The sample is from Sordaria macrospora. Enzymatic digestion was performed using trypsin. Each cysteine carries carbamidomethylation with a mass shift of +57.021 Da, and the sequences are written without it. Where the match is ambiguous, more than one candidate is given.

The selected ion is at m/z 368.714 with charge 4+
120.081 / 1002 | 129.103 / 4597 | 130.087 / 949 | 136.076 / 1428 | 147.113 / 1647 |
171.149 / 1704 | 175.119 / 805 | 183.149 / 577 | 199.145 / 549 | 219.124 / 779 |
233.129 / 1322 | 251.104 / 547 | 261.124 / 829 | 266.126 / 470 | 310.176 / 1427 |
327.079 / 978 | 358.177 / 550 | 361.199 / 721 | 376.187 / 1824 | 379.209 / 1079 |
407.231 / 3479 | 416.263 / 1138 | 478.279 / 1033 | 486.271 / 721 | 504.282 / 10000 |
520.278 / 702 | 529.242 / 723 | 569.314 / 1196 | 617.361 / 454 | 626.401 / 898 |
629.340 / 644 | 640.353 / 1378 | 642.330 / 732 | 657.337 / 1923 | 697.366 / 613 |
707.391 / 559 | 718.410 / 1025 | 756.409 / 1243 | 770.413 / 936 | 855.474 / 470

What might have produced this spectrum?
1. VVKDYLHIPPYK - 0.99

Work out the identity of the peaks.
129.103 [y_1-H2O] | 130.087 [y_1-NH3] | 136.076 [imm. Y] | 147.113 [y_1] | 171.149 [a_2] | 199.145 [b_2] | 233.129 [PY-CO internal] | 261.124 [PY internal] | 310.176 [y_2] | 358.177 [PPY internal] | 407.231 [y_3] | 486.271 [y_4-H2O] | 504.282 [y_4] | 520.278 [KDYL internal] | 529.242 [DYLH internal] | 617.361 [y_5] | 718.410 [b_6] | 855.474 [b_7]

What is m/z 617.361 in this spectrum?
m/z 617.361 is labelled y_5, which refers to the last 5 residues (IPPYK), charge 1+.